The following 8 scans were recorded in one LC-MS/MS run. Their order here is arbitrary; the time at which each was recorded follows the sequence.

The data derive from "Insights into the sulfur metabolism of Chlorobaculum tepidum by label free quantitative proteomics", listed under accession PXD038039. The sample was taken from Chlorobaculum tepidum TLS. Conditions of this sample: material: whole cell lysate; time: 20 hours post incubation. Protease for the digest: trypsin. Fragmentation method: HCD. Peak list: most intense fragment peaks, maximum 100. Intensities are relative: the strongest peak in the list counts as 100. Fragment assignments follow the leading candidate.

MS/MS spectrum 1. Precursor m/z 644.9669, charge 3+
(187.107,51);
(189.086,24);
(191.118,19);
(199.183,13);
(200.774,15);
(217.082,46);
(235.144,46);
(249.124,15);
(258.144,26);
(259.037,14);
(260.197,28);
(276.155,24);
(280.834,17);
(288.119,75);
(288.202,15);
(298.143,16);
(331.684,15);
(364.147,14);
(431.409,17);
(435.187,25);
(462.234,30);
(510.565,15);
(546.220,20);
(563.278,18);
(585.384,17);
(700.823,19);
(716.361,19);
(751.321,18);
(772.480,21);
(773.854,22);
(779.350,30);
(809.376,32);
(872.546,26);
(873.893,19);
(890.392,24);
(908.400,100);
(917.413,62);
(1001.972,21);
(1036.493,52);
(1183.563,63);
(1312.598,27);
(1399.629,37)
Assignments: y2 at 276.155, y3 at 462.234, y4 at 563.278, y6 at 779.350, y7 at 908.400, y8 at 1036.493, y9 at 1183.563, y10 at 1312.598, y11 at 1399.629, y12++ at 773.854, y13++ at 809.376, y14++ at 873.893, y15++ at 917.413, b2 at 187.107, y2-H2O at 258.144, y7-H2O at 890.392, b3-H2O at 298.143, int SE-CO at 189.086, int SE at 217.082, int SEA at 288.119, int FSE at 364.147, int SEAF at 435.187, int ETWE at 546.220
Leading candidate: VSEAFSEFKESETWEK, 0.99
tR = 104.4 min

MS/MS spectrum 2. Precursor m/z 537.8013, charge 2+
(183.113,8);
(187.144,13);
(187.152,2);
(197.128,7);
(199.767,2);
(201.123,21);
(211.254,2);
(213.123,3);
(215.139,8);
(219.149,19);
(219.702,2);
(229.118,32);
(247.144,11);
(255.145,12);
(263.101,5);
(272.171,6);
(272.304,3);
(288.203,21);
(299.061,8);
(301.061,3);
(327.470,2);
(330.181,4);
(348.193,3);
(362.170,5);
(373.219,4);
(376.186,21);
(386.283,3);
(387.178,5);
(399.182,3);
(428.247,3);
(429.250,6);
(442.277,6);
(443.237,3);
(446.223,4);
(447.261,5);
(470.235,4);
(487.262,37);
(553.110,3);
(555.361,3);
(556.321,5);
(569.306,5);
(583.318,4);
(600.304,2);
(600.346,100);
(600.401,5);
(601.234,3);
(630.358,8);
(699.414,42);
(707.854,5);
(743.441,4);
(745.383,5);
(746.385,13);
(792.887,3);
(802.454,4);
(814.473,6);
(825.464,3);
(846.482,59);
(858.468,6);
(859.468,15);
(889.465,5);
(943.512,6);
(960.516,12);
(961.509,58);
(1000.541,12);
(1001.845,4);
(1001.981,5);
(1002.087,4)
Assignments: y2 at 272.171, y3 at 373.219, y4 at 487.262, y5 at 600.346, y6 at 699.414, y7 at 846.482, y8 at 961.509, b2 at 229.118, b3 at 376.186, y2-NH3 at 255.145, y4-NH3 at 470.235, y5-NH3 at 583.318, a2 at 201.123, a3 at 348.193, int FV-CO at 219.149, int FV at 247.144, int DF at 263.101, int DFV at 362.170, int VINT at 428.247
Leading candidate: IDFVINTPR, 0.99
tR = 112.0 min

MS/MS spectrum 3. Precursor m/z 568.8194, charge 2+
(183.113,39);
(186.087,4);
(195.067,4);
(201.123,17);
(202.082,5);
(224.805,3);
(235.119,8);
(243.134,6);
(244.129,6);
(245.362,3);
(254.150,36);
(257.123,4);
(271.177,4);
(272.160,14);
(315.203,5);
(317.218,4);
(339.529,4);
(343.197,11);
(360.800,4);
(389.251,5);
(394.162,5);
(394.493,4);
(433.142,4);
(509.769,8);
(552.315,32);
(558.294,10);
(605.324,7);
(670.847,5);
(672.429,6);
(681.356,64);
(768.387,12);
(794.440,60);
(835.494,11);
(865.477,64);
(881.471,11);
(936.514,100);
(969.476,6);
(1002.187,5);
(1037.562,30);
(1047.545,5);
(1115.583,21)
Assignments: y3 at 389.251, y4 at 552.315, y5 at 681.356, y6 at 794.440, y7 at 865.477, y8 at 936.514, y9 at 1037.562, b2 at 201.123, b3 at 272.160, b4 at 343.197, y2-NH3 at 271.177, b2-H2O at 183.113, b3-H2O at 254.150, a4 at 315.203, int IE at 243.134, int TAA at 244.129, int EYT at 394.162
Leading candidate: VTAAIEYTLR, 0.99
tR = 96.1 min

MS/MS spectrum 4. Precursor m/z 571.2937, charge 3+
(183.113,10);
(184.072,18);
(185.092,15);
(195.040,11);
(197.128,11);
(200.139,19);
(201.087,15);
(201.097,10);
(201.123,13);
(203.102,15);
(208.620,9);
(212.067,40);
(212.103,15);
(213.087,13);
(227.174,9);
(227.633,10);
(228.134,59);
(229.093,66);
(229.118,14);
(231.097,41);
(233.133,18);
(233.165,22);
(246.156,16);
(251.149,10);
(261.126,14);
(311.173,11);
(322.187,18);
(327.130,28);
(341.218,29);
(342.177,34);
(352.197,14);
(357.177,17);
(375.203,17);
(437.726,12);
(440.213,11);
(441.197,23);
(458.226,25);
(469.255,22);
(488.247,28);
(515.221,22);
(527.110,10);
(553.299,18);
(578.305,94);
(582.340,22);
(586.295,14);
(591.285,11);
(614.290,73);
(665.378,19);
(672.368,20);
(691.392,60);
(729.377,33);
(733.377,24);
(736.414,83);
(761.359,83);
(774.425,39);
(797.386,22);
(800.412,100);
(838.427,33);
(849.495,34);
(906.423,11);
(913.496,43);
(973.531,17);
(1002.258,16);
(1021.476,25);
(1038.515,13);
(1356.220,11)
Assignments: y2 at 246.156, y5 at 578.305, y6 at 691.392, y7 at 838.427, b5 at 515.221, b6 at 614.290, b7 at 761.359, b8++ at 437.726, b9 at 1021.476, y7-CH4SO at 774.425, a6 at 586.295
Leading candidate: RDADGVFLM[Oxidation]LGQFAR, 0.99
Probably mixed in: NNIAM[Oxidation]LFFR (2+), giving b2 at 229.093, y2 at 322.187, b3 at 342.177, y3 at 469.255, y4 at 582.340, y5 at 729.377, y6 at 800.412, y7 at 913.496
tR = 147.5 min

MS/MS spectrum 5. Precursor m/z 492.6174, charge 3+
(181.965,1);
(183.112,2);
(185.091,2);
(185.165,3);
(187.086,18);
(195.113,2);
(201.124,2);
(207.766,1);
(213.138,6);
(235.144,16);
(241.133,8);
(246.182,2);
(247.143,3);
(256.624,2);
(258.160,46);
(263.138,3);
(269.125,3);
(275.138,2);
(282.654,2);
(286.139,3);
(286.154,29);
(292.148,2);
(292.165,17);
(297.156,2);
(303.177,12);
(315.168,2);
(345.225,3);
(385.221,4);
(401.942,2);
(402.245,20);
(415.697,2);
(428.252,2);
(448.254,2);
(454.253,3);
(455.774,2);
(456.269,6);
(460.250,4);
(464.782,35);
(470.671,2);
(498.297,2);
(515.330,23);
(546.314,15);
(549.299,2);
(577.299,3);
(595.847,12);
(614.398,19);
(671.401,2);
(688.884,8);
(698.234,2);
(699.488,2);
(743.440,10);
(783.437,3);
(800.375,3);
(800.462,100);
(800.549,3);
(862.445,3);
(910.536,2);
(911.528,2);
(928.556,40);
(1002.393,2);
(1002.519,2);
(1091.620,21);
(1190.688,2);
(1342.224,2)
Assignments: y2 at 303.177, y3 at 402.245, y4 at 515.330, y5 at 614.398, y6 at 743.440, y7 at 800.462, y8 at 928.556, y8++ at 464.782, y9 at 1091.620, y9++ at 546.314, y10 at 1190.688, y10++ at 595.847, y11++ at 688.884, b2 at 286.154, b3 at 385.221, b7 at 862.445, y7-NH3 at 783.437, y8-NH3 at 911.528, y8-H2O++ at 455.774, y8-NH3++ at 456.269, a2 at 258.160, int VY-CO at 235.144, int VY at 263.138, int GEV at 286.139, int YK at 292.165, int KGE-H2O at 297.156, int KGE at 315.168, int VYKG at 448.254
Leading candidate: VWVYKGEVLVQR, 0.99
tR = 106.0 min

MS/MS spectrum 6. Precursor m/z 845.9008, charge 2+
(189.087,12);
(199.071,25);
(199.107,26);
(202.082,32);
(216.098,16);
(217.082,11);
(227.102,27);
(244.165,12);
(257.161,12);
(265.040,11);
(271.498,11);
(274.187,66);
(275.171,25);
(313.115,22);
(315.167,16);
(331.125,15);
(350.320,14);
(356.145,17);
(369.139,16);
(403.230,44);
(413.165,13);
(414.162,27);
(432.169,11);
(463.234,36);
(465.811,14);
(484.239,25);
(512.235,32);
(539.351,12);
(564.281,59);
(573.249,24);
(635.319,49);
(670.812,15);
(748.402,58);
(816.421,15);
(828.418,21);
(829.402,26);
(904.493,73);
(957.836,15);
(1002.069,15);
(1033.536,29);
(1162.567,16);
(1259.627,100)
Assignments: y3 at 275.171, y5 at 463.234, y6 at 564.281, y7 at 635.319, y8 at 748.402, y10 at 904.493, y11 at 1033.536, y12 at 1162.567, y13 at 1259.627, b2 at 217.082, b3 at 331.125, b4 at 432.169, y3-H2O at 257.161, b2-H2O at 199.071, b3-H2O at 313.115, b4-H2O at 414.162, a2 at 189.087, int TP at 199.107, int SN at 202.082, int NT at 216.098, int PE at 227.102, int PEE at 356.145, int PEEG at 413.165, int PEEGV at 512.235
Leading candidate: ESNTPEEGVIATGMGAK, 0.99
tR = 85.0 min

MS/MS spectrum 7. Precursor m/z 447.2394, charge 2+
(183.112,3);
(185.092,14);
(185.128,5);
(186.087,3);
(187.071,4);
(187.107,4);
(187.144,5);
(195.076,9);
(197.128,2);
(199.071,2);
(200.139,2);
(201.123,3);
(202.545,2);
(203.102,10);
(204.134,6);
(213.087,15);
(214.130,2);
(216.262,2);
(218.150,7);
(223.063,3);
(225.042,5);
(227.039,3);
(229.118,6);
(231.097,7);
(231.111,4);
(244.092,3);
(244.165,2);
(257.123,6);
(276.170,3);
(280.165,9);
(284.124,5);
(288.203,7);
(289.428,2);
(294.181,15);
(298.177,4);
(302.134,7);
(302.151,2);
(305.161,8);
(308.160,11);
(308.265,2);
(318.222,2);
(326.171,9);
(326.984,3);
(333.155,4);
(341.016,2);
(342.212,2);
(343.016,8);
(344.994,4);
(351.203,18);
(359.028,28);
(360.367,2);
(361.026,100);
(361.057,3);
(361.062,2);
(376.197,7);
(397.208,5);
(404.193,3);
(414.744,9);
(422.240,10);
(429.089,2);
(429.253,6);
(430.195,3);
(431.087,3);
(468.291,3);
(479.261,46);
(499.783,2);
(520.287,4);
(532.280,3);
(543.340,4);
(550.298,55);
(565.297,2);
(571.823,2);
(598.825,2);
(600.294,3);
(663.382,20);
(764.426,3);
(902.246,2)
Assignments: y2 at 294.181, y3 at 351.203, y4 at 422.240, y5 at 479.261, y6 at 550.298, y7 at 663.382, y8 at 764.426, b2 at 231.097, b7 at 600.294, y2-H2O at 276.170, b2-H2O at 213.087, b3-H2O at 326.171, b4-H2O at 397.208, a2 at 203.102, int GAG at 186.087, int AGAG at 257.123, int GAGF at 333.155
Leading candidate: ETLAGAGFK, 0.99
tR = 66.2 min

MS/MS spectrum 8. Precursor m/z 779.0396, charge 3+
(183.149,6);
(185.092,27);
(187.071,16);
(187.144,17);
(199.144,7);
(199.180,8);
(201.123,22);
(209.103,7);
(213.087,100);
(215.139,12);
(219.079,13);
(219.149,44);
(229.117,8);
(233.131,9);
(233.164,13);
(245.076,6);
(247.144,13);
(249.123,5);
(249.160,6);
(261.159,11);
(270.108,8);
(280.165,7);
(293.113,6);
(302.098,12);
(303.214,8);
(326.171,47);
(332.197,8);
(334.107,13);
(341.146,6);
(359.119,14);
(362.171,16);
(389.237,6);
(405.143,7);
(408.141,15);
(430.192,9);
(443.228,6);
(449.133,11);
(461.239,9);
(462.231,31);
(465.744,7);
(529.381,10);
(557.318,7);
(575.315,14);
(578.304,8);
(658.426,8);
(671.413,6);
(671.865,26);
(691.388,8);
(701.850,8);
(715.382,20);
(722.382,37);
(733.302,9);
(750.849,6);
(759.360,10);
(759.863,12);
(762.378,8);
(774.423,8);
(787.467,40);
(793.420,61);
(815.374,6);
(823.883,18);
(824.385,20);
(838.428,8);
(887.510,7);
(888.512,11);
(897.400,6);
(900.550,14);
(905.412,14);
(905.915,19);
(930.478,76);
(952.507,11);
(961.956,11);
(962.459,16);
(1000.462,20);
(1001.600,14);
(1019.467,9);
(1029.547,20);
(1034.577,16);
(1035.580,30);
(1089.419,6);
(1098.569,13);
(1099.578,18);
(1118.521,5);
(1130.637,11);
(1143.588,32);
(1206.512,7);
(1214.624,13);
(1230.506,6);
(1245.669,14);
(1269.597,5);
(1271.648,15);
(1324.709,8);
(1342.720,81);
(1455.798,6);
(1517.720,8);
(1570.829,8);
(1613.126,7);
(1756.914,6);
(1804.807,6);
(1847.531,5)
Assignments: y4 at 462.231, y5 at 575.315, y6 at 722.382, y7 at 793.420, y8 at 930.478, y8++ at 465.744, y9 at 1029.547, y10 at 1143.588, y11 at 1271.648, y12++ at 701.850, y13 at 1517.720, y13++ at 759.360, y14++ at 823.883, y15++ at 905.412, y16++ at 961.956, y17++ at 1019.467, b2 at 201.123, y13-NH3++ at 750.849, y14-NH3++ at 815.374, b3-H2O at 280.165, int LPD at 326.171, int AFI at 332.197, int YED at 408.141, int PDLYED at 733.302, y13++ M+1 at 759.863, y14++ M+1 at 824.385, y15++ M+1 at 905.915, y16++ M+1 at 962.459
Leading candidate: SLPDLYEDMQNVHAFIGTER, 0.99
Probably mixed in: FVDAM[Oxidation]ADDLPDETIEEIIRK (3+), giving b2 at 247.144, y2 at 303.214, b3 at 362.171, y4 at 529.381, y5 at 658.426, y6 at 787.467, y7 at 900.550, y8 at 1001.600, y9 at 1130.637, y10 at 1245.669, y11 at 1342.720, y12 at 1455.798, y13 at 1570.829
tR = 158.9 min